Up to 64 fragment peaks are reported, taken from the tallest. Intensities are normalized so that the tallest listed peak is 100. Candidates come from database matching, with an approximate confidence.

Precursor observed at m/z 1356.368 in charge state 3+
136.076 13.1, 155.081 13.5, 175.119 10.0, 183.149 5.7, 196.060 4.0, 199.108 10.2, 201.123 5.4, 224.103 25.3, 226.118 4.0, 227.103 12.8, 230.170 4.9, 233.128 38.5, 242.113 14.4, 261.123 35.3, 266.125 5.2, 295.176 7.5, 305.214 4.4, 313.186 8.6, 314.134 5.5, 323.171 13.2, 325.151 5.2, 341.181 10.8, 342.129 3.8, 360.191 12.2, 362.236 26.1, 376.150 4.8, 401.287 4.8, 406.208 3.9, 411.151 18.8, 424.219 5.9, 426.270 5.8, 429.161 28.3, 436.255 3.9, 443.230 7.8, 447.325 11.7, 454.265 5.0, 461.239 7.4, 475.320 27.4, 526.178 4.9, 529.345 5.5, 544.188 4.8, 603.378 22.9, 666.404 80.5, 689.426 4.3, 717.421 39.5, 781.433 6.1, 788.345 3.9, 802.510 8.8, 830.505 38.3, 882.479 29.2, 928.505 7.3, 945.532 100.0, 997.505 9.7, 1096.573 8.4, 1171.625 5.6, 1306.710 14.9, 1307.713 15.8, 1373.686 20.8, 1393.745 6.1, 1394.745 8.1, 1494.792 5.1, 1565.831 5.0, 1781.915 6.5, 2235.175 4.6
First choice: [TMTpro]-GIQNIDPESDPYVTPGSVLGGTATSPIVDTDHQLLR (0.99)
Matched intensity: 86%
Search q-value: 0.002
Precursor neutral mass: 4066.082 Da
Assigned peaks: 136.076 [Imm-Y], 155.081 [internal PG], 175.119 [y1], 199.108 [internal TP], 201.123 [internal VT], 224.103 [internal PGS-H2O], 227.103 [internal PE], 233.128 [internal PY-CO], 242.113 [internal PGS], 261.123 [internal PY], 266.125 [internal HQ], 305.214 [whole tag], 314.134 [internal PES], 341.181 [internal PGSV], 342.129 [internal DPE], 360.191 [internal PYV], 362.236 [b1], 376.150 [internal DPY], 401.287 [y3], 429.161 [internal DPES], 447.325 [a2], 454.265 [internal PGSVL], 461.239 [internal PYVT], 475.320 [b2], 529.345 [y4], 603.378 [b3], 666.404 [y5], 689.426 [a4], 717.421 [b4], 781.433 [y6], 802.510 [a5], 830.505 [b5], 882.479 [y7], 928.505 [b6-NH3], 945.532 [b6], 997.505 [y8], 1096.573 [y9], 1171.625 [b8], 1306.710 [y11], 1307.713 [y11 isotope], 1373.686 [b10], 1393.745 [y12], 1394.745 [y12 isotope], 1494.792 [y13], 1565.831 [y14]

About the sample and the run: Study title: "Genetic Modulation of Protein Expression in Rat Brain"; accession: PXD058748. The origin of the sample is Rattus norvegicus. Experimental condition: material: whole brain. The enzyme used for digestion was trypsin. The measurements used Orbitrap Fusion as the mass spectrometer and HCD for fragmentation.